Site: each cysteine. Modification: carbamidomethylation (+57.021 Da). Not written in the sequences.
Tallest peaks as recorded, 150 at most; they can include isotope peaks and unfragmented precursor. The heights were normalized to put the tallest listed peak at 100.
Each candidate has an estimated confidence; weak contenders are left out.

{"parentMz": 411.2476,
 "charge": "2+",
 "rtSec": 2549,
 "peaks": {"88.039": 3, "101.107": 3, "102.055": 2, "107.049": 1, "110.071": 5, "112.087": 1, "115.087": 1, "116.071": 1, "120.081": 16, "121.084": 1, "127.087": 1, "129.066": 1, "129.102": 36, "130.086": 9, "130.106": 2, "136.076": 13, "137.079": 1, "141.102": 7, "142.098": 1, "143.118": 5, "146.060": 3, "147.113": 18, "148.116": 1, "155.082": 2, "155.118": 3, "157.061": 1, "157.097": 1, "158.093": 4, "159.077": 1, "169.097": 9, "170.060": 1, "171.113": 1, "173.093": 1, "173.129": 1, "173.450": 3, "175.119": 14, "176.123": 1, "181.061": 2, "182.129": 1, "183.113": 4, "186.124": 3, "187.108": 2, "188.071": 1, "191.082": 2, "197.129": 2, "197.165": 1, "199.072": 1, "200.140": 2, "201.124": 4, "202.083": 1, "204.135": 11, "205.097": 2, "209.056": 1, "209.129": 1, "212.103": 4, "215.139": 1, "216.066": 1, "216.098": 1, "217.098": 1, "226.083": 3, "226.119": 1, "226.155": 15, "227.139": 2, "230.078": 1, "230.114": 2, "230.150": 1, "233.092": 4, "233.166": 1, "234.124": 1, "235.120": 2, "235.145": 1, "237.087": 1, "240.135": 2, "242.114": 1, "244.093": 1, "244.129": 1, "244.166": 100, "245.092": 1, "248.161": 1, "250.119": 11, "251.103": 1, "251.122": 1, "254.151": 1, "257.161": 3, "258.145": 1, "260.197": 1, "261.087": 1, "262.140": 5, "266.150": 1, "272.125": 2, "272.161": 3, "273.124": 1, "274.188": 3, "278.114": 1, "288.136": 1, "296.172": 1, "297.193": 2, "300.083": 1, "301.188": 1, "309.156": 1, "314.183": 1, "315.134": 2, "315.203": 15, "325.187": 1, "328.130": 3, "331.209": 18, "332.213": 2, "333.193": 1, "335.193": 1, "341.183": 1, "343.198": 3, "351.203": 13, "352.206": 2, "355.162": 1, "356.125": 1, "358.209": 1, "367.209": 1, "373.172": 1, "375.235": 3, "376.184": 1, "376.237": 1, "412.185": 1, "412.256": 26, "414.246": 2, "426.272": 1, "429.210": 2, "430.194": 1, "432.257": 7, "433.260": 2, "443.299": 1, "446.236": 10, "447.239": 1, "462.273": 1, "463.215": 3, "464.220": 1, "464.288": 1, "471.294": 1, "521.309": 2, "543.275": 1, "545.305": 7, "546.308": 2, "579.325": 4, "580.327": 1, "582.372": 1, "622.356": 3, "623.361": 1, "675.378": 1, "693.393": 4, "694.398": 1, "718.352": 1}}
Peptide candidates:
1) KATGIFGK: very strong, 99%
Mods: none; Monoisotopic mass: 820.4807 Da; Precursor error: -0.1 ppm; Bond coverage: 7 of 7; Residues whose order the peaks leave open: none
Peaks accounted for:
y_1	147.113
y_2	204.135
y_3	351.203
y_4	464.288
y_5	521.309
y_6	622.356
y_7	693.393
b_2	200.140
b_3	301.188
b_4	358.209
b_5	471.294
b_7	675.378
y_1-H2O	129.102
y_1-NH3	130.086
y_2-H2O	186.124
y_2-NH3	187.108
y_3-H2O	333.193
b_2-H2O	182.129
b_2-NH3	183.113
b_4-NH3	341.183
a_1	101.107
a_5	443.299
immonium F	120.081
immonium F iso1	121.084
y_1-H2O iso1	130.106
y_1 iso1	148.116
y_3 iso1	352.206
y_6 iso1	623.361
y_7 iso1	694.398

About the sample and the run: Source organism: Fusobacterium nucleatum subsp. nucleatum ATCC 23726. Sample conditions: strain: ATCC 23726; material: cells; genome: NZ_CP028109.1. Proteins were subjected to digestion with trypsin. Fragmentation: HCD; instrument: Orbitrap Fusion.